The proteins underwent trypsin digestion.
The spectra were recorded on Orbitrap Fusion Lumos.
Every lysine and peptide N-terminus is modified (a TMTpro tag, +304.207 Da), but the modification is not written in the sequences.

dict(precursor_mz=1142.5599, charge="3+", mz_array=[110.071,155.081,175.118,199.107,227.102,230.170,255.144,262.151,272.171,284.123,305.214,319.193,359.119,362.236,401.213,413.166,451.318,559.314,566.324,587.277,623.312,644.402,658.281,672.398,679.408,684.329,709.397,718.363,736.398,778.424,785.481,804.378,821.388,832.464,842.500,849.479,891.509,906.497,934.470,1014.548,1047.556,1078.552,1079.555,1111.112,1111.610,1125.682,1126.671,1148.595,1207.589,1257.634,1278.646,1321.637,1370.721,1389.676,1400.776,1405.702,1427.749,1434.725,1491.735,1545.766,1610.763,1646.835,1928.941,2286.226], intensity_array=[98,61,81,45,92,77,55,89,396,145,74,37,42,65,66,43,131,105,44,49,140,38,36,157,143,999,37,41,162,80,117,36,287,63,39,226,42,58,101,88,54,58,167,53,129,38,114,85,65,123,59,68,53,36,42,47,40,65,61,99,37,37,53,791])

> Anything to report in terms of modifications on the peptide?
Yes. Modification list: oxidation on M2 and oxidation on M17.

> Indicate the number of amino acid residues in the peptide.
29 residues.

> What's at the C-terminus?
R, arginine.

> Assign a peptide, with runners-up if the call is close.
  GM[Oxidation]NLLGGDENLGPEVGM[Oxidation]QETLLHPGEEPR (firm, 98%)

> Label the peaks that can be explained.
175.118 is y1, 272.171 is y2, 401.213 is y3, 587.277 is y5, 684.329 is y6, 821.388 is y7, 934.470 is y8, 1047.556 is y9, 1148.595 is y10, 1405.702 is y12, 362.236 is b1, 623.312 is b3, 736.398 is b4, 849.479 is b5, 906.497 is b6, 1078.552 is b8, 1207.589 is b9, 1321.637 is b10, 1434.725 is b11, 1491.735 is b12, 255.144 is y2-17, 1545.766 is y14-64, 559.314 is b3-64, 672.398 is b4-64, 785.481 is b5-64, 842.500 is b6-64, 1014.548 is b8-64, 1257.634 is b10-64, 1370.721 is b11-64, 1427.749 is b12-64, 155.081 is int GP, 199.107 is int PE-28, 227.102 is int PE, 284.123 is int GPE, 359.119 is int DEN, 413.166 is int PGEE, 658.281 is int PEVGM[Oxidation]Q, 110.071 is immonium H, 305.214 is cleaved tag

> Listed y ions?
y1, y2, y3, y5, y6, y7, y8, y9, y10 and y12.

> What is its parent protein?
Protein SON (Son, Q9QX47), residues 1515 to 1543.

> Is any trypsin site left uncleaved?
No.

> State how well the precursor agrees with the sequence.
By calculation the m/z is 1142.5594, which means an error of +0.4 ppm.